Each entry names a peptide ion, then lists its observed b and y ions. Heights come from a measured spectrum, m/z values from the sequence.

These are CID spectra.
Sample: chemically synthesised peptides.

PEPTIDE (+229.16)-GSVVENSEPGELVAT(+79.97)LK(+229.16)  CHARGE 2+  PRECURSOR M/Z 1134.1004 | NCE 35
374.224|2 = b2,
376.276|29 = y1,
473.292|21 = b3,
489.360|24 = y2,
570.317|2 = y8++,
572.361|25 = b4,
618.844|2 = y9++,
670.374|3 = y3,
683.365|3 = y10++,
701.403|22 = b5,
726.881|7 = y11++,
741.411|5 = y4,
783.903|3 = y12++,
815.446|20 = b6,
840.479|7 = y5,
848.424|4 = y13++,
902.478|19 = b7,
947.492|7 = y15++,
953.563|10 = y6,
991.008|4 = y16++,
1031.521|100 = b8,
1082.606|7 = y7,
1139.627|16 = y8,
1185.595|4 = b10,
1236.680|28 = y9,
1314.637|15 = b11,
1365.723|3 = y10,
1427.722|11 = b12,
1452.755|8 = y11,
1526.790|23 = b13,
1566.798|5 = y12,
1597.827|15 = b14,
1695.840|3 = y13,
1794.909|13 = y14,
1891.925|3 = b16

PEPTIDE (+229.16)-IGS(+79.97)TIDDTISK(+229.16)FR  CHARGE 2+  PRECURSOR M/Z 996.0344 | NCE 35
322.187|4 = y2,
343.254|9 = b1,
400.276|10 = b2,
490.808|7 = y6++,
548.322|3 = y7++,
567.274|5 = b3,
605.835|4 = y8++,
662.377|4 = y9++,
668.322|4 = b4,
679.445|16 = y3,
712.901|5 = y10++,
766.477|39 = y4,
781.406|15 = b5,
796.400|7 = y11++,
824.911|7 = y12++,
835.444|13 = b11++,
879.561|25 = y5,
896.433|53 = b6,
908.979|19 = b12++,
980.609|74 = y6,
1011.460|21 = b7,
1095.636|100 = y7,
1112.507|1 = b8,
1210.663|17 = y8,
1225.591|2 = b9,
1312.624|3 = b10,
1323.747|9 = y9,
1424.795|22 = y10,
1591.793|2 = y11,
1648.814|5 = y12,
1669.881|1 = b11,
1816.950|5 = b12

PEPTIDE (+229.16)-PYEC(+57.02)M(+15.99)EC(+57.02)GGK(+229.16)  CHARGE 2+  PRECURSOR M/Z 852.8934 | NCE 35
376.276|18 = y1,
390.200|1 = y5++,
433.297|12 = y2,
463.717|5 = y6++,
490.319|64 = y3,
543.733|2 = y7++,
619.329|100 = b3,
650.349|73 = y4,
689.786|10 = y9++,
779.392|100 = y5,
926.427|18 = y6,
1055.438|28 = b6,
1086.458|36 = y7,
1215.468|29 = b7,
1272.490|6 = b8,
1329.511|11 = b9,
1378.564|6 = y9

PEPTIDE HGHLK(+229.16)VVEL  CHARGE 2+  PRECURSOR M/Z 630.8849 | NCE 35
195.088|7 = b2,
223.119|1 = b4++,
332.147|3 = b3,
401.748|14 = b5++,
445.231|6 = b4,
451.282|27 = b6++,
459.281|2 = y4,
465.315|2 = y6++,
500.816|61 = b7++,
533.845|40 = y7++,
562.355|20 = y8++,
565.338|100 = b8++,
802.489|2 = b5,
816.539|20 = y5,
901.557|1 = b6,
929.623|20 = y6,
1066.682|16 = y7,
1123.704|4 = y8

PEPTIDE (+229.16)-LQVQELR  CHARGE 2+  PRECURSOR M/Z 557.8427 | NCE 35
175.119|11 = y1,
288.203|67 = y2,
322.690|1 = y5++,
343.254|8 = b1,
417.246|2 = y3,
471.313|16 = b2,
545.304|5 = y4,
570.381|12 = b3,
644.373|9 = y5,
698.440|15 = b4,
772.431|16 = y6,
827.482|100 = b5,
940.567|19 = b6

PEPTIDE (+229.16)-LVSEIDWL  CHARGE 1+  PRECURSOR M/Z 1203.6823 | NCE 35
343.254|1 = b1,
442.323|6 = b2,
529.355|3 = b3,
658.397|20 = b4,
771.481|19 = b5,
886.508|100 = b6,
1072.588|59 = b7

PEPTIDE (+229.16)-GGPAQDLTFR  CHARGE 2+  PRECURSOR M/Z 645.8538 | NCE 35
287.192|5 = b1,
322.187|2 = y2,
344.213|7 = b2,
423.235|3 = y3,
441.266|3 = b3,
502.762|2 = y9++,
512.303|8 = b4,
536.319|87 = y4,
640.362|5 = b5,
651.346|1 = y5,
755.389|100 = b6,
779.405|3 = y6,
850.442|1 = y7,
868.473|10 = b7,
947.495|9 = y8,
969.520|11 = b8,
1004.516|8 = y9,
1116.589|7 = b9

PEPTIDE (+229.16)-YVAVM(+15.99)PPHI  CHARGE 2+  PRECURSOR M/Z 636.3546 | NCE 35
269.161|15 = y2,
366.214|9 = y3,
393.234|11 = b1,
463.266|81 = y4,
492.302|10 = b2,
563.339|15 = b3,
570.807|83 = b8++,
610.302|9 = y5,
662.407|33 = b4,
709.370|2 = y6,
780.407|6 = y7,
809.443|100 = b5,
879.476|7 = y8,
906.496|2 = b6

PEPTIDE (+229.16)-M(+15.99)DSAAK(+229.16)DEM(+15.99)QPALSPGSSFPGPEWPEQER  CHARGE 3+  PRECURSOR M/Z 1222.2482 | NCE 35
432.220|5 = y3,
492.233|11 = b2,
561.263|5 = y4,
597.315|16 = b7++,
612.786|5 = y10++,
658.315|42 = y5,
735.354|11 = b9++,
799.384|16 = b10++,
844.395|58 = y6,
847.910|5 = b11++,
850.389|16 = y15++,
883.429|26 = b12++,
893.905|21 = y16++,
939.971|42 = b13++,
973.437|16 = y7,
983.487|58 = b14++,
1034.492|16 = y19++,
1060.524|11 = b16++,
1070.490|21 = y8,
1078.597|5 = b6,
1104.040|11 = b17++,
1127.512|21 = y9,
1147.556|16 = b18++,
1172.039|5 = y21++,
1193.624|16 = b7,
1224.564|32 = y10,
1298.127|5 = b21++,
1322.666|5 = b8,
1371.633|16 = y11,
1411.175|42 = b23++,
1458.665|21 = y12,
1469.702|11 = b9,
1472.703|21 = y24++,
1504.214|21 = b24++,
1508.221|11 = y25++,
1545.697|11 = y13,
1587.256|63 = y27++,
1597.760|16 = b10,
1602.718|11 = y14,
1617.262|11 = b26++,
1681.292|5 = b27++,
1699.771|100 = y15,
1745.813|21 = b28++,
1786.803|58 = y16,
1878.934|11 = b13,
1899.887|16 = y17,
1965.966|11 = b14

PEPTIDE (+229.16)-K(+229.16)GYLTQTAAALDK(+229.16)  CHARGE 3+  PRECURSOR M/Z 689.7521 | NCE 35
322.728|1 = b2++,
376.276|44 = y1,
404.260|7 = b3++,
460.802|12 = b4++,
491.303|38 = y2,
511.326|11 = b5++,
574.330|2 = y9++,
575.355|46 = b6++,
587.428|2 = b1,
604.387|55 = y3,
625.879|69 = b7++,
644.450|1 = b2,
661.398|100 = b8++,
675.424|48 = y4,
696.916|37 = b9++,
732.435|68 = b10++,
746.461|37 = y5,
788.977|38 = b11++,
807.513|2 = b3,
817.498|21 = y6,
846.490|51 = b12++,
918.546|15 = y7,
920.597|6 = b4,
1021.645|5 = b5,
1046.604|3 = y8,
1147.652|3 = y9,
1149.703|3 = b6,
1250.751|1 = b7,
1260.736|1 = y10,
1321.788|1 = b8

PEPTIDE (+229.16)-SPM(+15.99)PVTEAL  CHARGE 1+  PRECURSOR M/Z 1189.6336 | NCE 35
414.255|3 = b2,
561.290|27 = b3,
629.350|34 = y6,
658.343|2 = b4,
757.412|40 = b5,
776.386|5 = y7,
858.459|21 = b6,
873.439|100 = y8,
987.502|95 = b7,
1058.539|99 = b8

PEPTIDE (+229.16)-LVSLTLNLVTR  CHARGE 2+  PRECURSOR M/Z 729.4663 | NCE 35
276.167|3 = y2,
343.254|64 = b1,
358.227|2 = y6++,
375.235|4 = y3,
442.323|45 = b2,
488.319|7 = y4,
529.355|50 = b3,
558.343|4 = y10++,
602.362|10 = y5,
642.439|42 = b4,
715.446|21 = y6,
743.486|21 = b5,
816.494|49 = y7,
856.570|18 = b6,
929.578|42 = y8,
970.613|34 = b7,
1016.610|100 = y9,
1083.698|22 = b8,
1115.678|89 = y10,
1182.766|20 = b9,
1283.814|14 = b10

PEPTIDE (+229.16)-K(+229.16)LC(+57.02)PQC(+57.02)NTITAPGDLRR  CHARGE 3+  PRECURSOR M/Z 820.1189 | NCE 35
294.218|2 = b1++,
331.220|2 = y2,
350.760|1 = b2++,
357.206|4 = y6++,
392.725|5 = y7++,
430.775|8 = b3++,
443.249|3 = y8++,
444.304|44 = y3,
499.791|5 = y9++,
543.331|11 = b5++,
550.315|4 = y10++,
559.331|4 = y4,
587.428|14 = b1,
607.336|5 = y11++,
616.353|7 = y5,
623.346|15 = b6++,
680.367|35 = b7++,
687.351|3 = y12++,
700.512|9 = b2,
713.405|16 = y6,
730.891|45 = b8++,
751.381|3 = y13++,
784.442|14 = y7,
787.433|91 = b9++,
799.907|70 = y14++,
837.957|39 = b10++,
860.543|10 = b3,
873.476|41 = b11++,
879.922|4 = y15++,
885.490|7 = y8,
922.002|2 = b12++,
936.464|9 = y16++,
950.513|5 = b13++,
998.574|6 = y9,
1008.026|54 = b14++,
1064.568|6 = b15++,
1085.654|9 = b5,
1099.622|2 = y10,
1142.619|100 = b16++,
1213.665|3 = y11,
1245.685|3 = b6,
1359.728|4 = b7,
1460.775|4 = b8,
1573.859|4 = b9,
1674.907|2 = b10,
1745.944|4 = b11

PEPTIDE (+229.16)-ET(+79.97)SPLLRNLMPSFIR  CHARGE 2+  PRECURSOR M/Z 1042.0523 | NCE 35
359.213|13 = b1,
432.244|3 = y7++,
435.271|2 = y3,
489.265|14 = y8++,
522.303|2 = y4,
540.227|6 = b2,
553.794|5 = b7++,
610.816|4 = b8++,
619.356|44 = y5,
627.259|5 = b3,
667.358|8 = b9++,
680.400|5 = y11++,
724.312|5 = b4,
728.927|35 = y12++,
732.878|17 = b10++,
750.397|15 = y6,
772.443|100 = y13++,
781.404|9 = b11++,
824.920|9 = b12++,
837.396|22 = b5,
862.950|13 = y14++,
863.481|35 = y7,
898.454|41 = b13++,
950.480|22 = b6,
954.996|34 = b14++,
977.524|81 = y8,
1106.581|17 = b7,
1133.625|13 = y9,
1246.709|9 = y10,
1333.708|13 = b9,
1359.793|4 = y11,
1456.846|22 = y12,
1464.748|24 = b10,
1543.878|37 = y13,
1724.892|7 = y14,
1908.986|10 = b14